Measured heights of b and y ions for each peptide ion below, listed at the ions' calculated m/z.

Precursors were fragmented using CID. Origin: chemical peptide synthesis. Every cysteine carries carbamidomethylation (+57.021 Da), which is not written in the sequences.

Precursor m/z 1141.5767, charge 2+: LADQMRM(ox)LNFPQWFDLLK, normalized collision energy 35
373.281/0.182 <y3+>
488.308/0.091 <y4+>
635.376/0.182 <y5+>
715.356/0.182 <b6+>
821.456/0.273 <y6+>
824.392/0.091 <b13++>
955.440/0.182 <b15++>
975.475/0.182 <b8+>
992.003/0.818 <y15++>
1011.982/0.182 <b16++>
1046.567/1.000 <y8+>
1049.516/0.182 <y16++>
1068.524/0.182 <b17++>
1085.035/0.091 <y17++>
1089.518/0.364 <b9+>
1193.635/0.182 <y9+>
1236.586/1.000 <b10+>
1461.698/0.182 <b12+>
1909.872/0.182 <b15+>

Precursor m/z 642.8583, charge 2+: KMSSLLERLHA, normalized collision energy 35
227.114/0.050 <y2+>
260.143/0.020 <b2+>
340.198/0.020 <y3+>
347.175/0.010 <b3+>
469.775/0.020 <y8++>
496.299/0.100 <y4+>
513.291/0.090 <y9++>
529.805/0.030 <b9++>
547.291/0.050 <b5+>
578.811/0.240 <y10++>
598.334/1.000 <b10++>
625.342/0.280 <y5+>
660.375/0.030 <b6+>
738.426/0.170 <y6+>
789.417/0.050 <b7+>
851.510/0.060 <y7+>
938.542/0.060 <y8+>
945.519/0.040 <b8+>
1025.574/0.210 <y9+>
1058.603/0.100 <b9+>
1156.614/0.120 <y10+>

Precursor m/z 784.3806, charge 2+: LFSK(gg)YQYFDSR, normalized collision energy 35
261.160/0.040 <b2+>
262.151/0.240 <y2+>
348.192/0.020 <b3+>
377.178/0.130 <y3+>
524.246/0.310 <y4+>
590.330/0.120 <b4+>
610.788/0.150 <y8++>
653.809/0.010 <b9++>
654.304/1.000 <y9++>
687.310/0.510 <y5+>
697.325/0.020 <b10++>
727.839/0.260 <y10++>
753.393/0.240 <b5+>
815.368/0.320 <y6+>
881.452/0.220 <b6+>
978.432/0.650 <y7+>
1044.515/0.210 <b7+>
1191.583/0.140 <b8+>
1220.569/0.060 <y8+>
1306.610/0.190 <b9+>
1307.601/0.250 <y9+>
1393.642/0.020 <b10+>

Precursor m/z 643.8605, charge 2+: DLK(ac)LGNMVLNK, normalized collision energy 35
229.118/0.020 <b2+>
261.156/0.120 <y2+>
374.240/0.220 <y3+>
399.224/0.870 <b3+>
473.308/0.160 <y4+>
512.308/0.400 <b4+>
529.805/0.770 <y9++>
569.329/0.060 <b5+>
586.347/0.040 <y10++>
604.349/0.060 <y5+>
683.372/0.030 <b6+>
718.392/0.070 <y6+>
775.413/1.000 <y7+>
814.413/0.100 <b7+>
888.497/0.950 <y8+>
913.481/0.170 <b8+>
1026.565/0.160 <b9+>
1058.603/0.090 <y9+>
1140.608/0.090 <b10+>

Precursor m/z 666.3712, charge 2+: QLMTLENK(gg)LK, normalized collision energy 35
242.150/0.130 <b2+>
260.197/0.070 <y2+>
373.190/0.190 <b3+>
429.756/0.080 <y6++>
474.238/0.090 <b4+>
480.280/0.240 <y7++>
502.335/0.220 <y3+>
536.776/0.300 <b8++>
545.800/0.240 <y8++>
587.322/0.210 <b5+>
593.318/0.080 <b9++>
602.342/0.280 <y9++>
616.378/0.770 <y4+>
716.365/0.120 <b6+>
745.420/1.000 <y5+>
830.408/0.080 <b7+>
858.504/0.520 <y6+>
959.552/0.570 <y7+>
1072.546/0.090 <b8+>
1090.593/0.500 <y8+>
1185.630/0.190 <b9+>
1203.677/0.020 <y9+>

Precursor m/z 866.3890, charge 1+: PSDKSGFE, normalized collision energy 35
295.129/0.050 <y2+>
300.119/0.060 <b3+>
428.214/0.260 <b4+>
439.182/0.080 <y4+>
515.246/0.090 <b5+>
567.277/0.090 <y5+>
572.267/0.170 <b6+>
682.304/0.170 <y6+>
719.336/1.000 <b7+>
769.336/0.090 <y7+>

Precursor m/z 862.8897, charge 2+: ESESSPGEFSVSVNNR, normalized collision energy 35
346.124/0.020 <b3+>
403.205/0.160 <y3+>
433.157/0.020 <b4+>
502.273/0.190 <y4+>
520.189/0.060 <b5+>
589.305/0.690 <y5+>
603.299/0.340 <y11++>
617.241/0.020 <b6+>
646.815/0.100 <y12++>
674.263/0.020 <b7+>
688.374/0.160 <y6+>
690.331/0.090 <y13++>
754.852/0.090 <y14++>
775.406/0.330 <y7+>
798.368/0.170 <y15++>
803.305/0.100 <b8+>
922.474/0.450 <y8+>
950.374/0.090 <b9+>
1037.406/0.040 <b10+>
1051.517/0.060 <y9+>
1108.538/0.060 <y10+>
1136.474/0.180 <b11+>
1205.591/1.000 <y11+>
1223.506/0.040 <b12+>
1292.623/0.110 <y12+>
1322.575/0.070 <b13+>
1379.655/0.050 <y13+>
1436.618/0.020 <b14+>
1550.661/0.020 <b15+>

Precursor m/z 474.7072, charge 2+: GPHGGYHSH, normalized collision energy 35
156.077/0.050 <y1+>
243.109/0.040 <y2+>
292.140/0.040 <b3+>
329.141/0.030 <y6++>
349.162/0.010 <b4+>
380.168/0.020 <y3+>
397.172/0.010 <b8++>
397.670/1.000 <y7++>
406.183/0.070 <b5+>
446.196/0.020 <y8++>
569.247/0.020 <b6+>
600.253/0.030 <y5+>
657.274/0.150 <y6+>
706.306/0.050 <b7+>
793.338/0.070 <b8+>
794.333/0.060 <y7+>

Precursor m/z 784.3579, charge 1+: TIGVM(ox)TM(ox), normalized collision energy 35
267.101/0.160 <y2+>
272.160/0.020 <b3+>
371.229/0.040 <b4+>
414.136/0.930 <y3+>
513.205/0.130 <y4+>
518.264/0.410 <b5+>
570.226/1.000 <y5+>
619.312/0.180 <b6+>
683.310/0.060 <y6+>

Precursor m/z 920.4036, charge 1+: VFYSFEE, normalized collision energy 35
277.103/0.060 <y2+>
410.207/0.020 <b3+>
424.171/0.130 <y3+>
497.239/0.100 <b4+>
511.203/0.240 <y4+>
644.308/0.470 <b5+>
674.267/0.450 <y5+>
773.350/1.000 <b6+>
821.335/0.020 <y6+>

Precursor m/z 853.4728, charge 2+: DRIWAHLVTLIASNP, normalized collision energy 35
388.183/0.030 <y4+>
446.743/0.010 <b7++>
501.267/0.010 <y5+>
546.801/0.040 <b9++>
571.299/0.020 <b4+>
603.343/0.120 <b10++>
642.336/0.030 <b5+>
659.885/0.210 <b11++>
661.367/0.030 <y12++>
695.404/0.180 <b12++>
715.398/0.020 <y7+>
717.909/0.010 <y13++>
738.920/0.140 <b13++>
779.395/0.070 <b6+>
795.959/1.000 <y14++>
814.467/0.020 <y8+>
892.479/0.060 <b7+>
991.547/0.130 <b8+>
1064.610/0.020 <y10+>
1092.595/0.030 <b9+>
1205.679/0.080 <b10+>
1318.763/0.140 <b11+>
1389.800/0.040 <b12+>
1476.832/0.020 <b13+>

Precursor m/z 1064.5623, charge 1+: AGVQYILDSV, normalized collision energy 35
356.193/0.010 <b4+>
433.229/0.010 <y4+>
519.256/0.130 <b5+>
546.313/0.030 <y5+>
632.340/0.510 <b6+>
709.377/0.080 <y6+>
745.424/0.530 <b7+>
837.435/0.070 <y7+>
860.451/0.760 <b8+>
936.504/0.030 <y8+>
947.483/1.000 <b9+>
993.525/0.020 <y9+>

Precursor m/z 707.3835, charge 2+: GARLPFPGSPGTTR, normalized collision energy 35
276.167/0.040 <y2+>
285.167/0.320 <b3+>
370.216/0.100 <b7++>
377.214/0.020 <y3+>
386.701/0.020 <y8++>
398.251/0.120 <b4+>
434.236/0.030 <y4+>
442.243/0.010 <b9++>
460.235/0.010 <y9++>
490.769/0.010 <b10++>
495.304/0.020 <b5+>
519.280/0.010 <b11++>
531.289/0.160 <y5+>
565.304/0.040 <y11++>
569.804/0.030 <b12++>
618.321/0.050 <y6+>
620.328/0.020 <b13++>
642.372/0.380 <b6+>
643.354/0.240 <y12++>
675.342/0.250 <y7+>
678.873/0.140 <y13++>
739.425/0.040 <b7+>
772.395/0.580 <y8+>
796.446/0.060 <b8+>
883.478/0.280 <b9+>
919.463/0.070 <y9+>
980.531/0.030 <b10+>
1016.516/1.000 <y10+>
1037.553/0.040 <b11+>
1129.600/0.360 <y11+>
1138.600/0.080 <b12+>
1239.648/0.080 <b13+>
1285.701/0.050 <y12+>